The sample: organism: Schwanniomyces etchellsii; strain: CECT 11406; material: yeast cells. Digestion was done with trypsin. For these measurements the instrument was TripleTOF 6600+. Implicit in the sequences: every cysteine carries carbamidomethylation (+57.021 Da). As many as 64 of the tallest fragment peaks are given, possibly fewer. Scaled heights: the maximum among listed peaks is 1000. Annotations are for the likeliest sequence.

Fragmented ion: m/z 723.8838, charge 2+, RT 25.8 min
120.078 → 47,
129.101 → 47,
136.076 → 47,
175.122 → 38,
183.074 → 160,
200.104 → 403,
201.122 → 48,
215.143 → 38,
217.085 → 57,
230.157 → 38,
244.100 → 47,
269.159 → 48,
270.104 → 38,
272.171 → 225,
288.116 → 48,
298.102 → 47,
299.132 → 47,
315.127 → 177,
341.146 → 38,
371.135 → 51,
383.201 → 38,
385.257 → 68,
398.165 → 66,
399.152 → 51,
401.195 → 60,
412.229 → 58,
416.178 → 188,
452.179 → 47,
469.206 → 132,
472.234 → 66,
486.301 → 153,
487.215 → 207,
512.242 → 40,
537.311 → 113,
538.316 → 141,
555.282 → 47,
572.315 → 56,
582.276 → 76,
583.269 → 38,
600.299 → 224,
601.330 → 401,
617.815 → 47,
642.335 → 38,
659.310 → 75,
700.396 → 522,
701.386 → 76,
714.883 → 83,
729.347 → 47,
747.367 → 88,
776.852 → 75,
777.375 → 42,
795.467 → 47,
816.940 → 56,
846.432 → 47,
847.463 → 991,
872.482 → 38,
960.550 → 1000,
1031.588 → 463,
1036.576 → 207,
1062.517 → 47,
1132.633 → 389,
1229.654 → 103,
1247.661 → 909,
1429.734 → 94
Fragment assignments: y1 (175.122); y2 (272.171); y3 (385.257); y4 (486.301); y5 (601.330); y6 (700.396); y7 (847.463); y8 (960.550); y9 (1031.588); y10 (1132.633); y11 (1247.661); b2 (200.104); b3 (315.127); b4 (416.178); b5 (487.215); b6 (600.299); b7 (747.367); b8 (846.432); b10 (1062.517); y11-18 (1229.654); b2-17 (183.074); b3-17 (298.102); b4-18 (398.165); b4-17 (399.152); b5-18 (469.206); b6-17 (583.269); b7-18 (729.347); precursor-18^2 (714.883); Imm-F (120.078)
Candidates:
  AQDTALFVDTLPR (confidence 99%)
Molecular formula: C64H103N17O21; Calculated monoisotopic mass: 1445.7514 Da; Error: +1.1 ppm; Matched intensity: 77%; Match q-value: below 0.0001